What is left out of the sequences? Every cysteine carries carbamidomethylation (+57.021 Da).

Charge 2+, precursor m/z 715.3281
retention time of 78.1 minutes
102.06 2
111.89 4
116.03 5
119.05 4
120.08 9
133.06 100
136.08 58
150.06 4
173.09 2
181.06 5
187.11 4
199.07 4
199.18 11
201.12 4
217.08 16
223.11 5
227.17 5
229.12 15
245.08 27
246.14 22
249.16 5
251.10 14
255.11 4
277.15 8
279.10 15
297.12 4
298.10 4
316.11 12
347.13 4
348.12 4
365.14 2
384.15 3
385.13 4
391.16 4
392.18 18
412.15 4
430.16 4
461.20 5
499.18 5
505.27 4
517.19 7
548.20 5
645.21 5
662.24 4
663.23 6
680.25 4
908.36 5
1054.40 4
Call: DEANSYIDYLIN, probability 99%
Molecular formula: C63H92N14O24; Monoisotopic mass: 1428.6409 Da; Error: +0.5 ppm; Explained intensity: 84%; Cleavages seen: 8 of 11; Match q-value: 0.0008; Peptide ends: one end was not made by the enzyme; Stretches of unproven order: D1-E2, I7-D8, Y9-L10
Ions assigned:
  102.06 imm E
  116.03 y(1)-NH3
  133.06 y(1)
  136.08 imm Y
  199.18 internal-LI-CO
  217.08 a(2)
  223.11 internal-SY-CO
  227.17 internal-LI
  229.12 y(2)-NH3
  245.08 b(2)
  246.14 y(2)
  249.16 internal-YI-CO
  251.10 internal-SY
  277.15 internal-YI
  279.10 internal-DY
  298.10 b(3)-H2O
  316.11 b(3)
  347.13 internal-NSY-H2O
  365.14 internal-NSY
  392.18 internal-YID
  412.15 b(4)-H2O
  430.16 b(4)
  499.18 b(5)-H2O
  505.27 y(4)-NH3
  517.19 b(5)
  662.24 b(6)-H2O
  663.23 b(6)-NH3
  680.25 b(6)
  908.36 b(8)
  1054.40 b(9)-NH3

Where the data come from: Derived from Synechococcus elongatus PCC 7942 = FACHB-805. The study examines how thylakoid membranes and photosynthetic complexes are formed in the cyanobacterium Synechococcus elongatus PCC 7942. Thylakoid biogenesis was modulated by light: cultures were grown 14 days under growth light or high light, then the high-light culture was moved to low light for 5 days. Thylakoid membrane proteomes were compared across these stages by label-free quantification. Sample conditions: strain: PCC 7942; material: isolated thylakoid membranes; genotype: wild type; medium: BG11; treatment: growth light (40 µmol photons m-2 s-1); time: 14 days. Digestion: trypsin. The mass spectrometer was Q Exactive.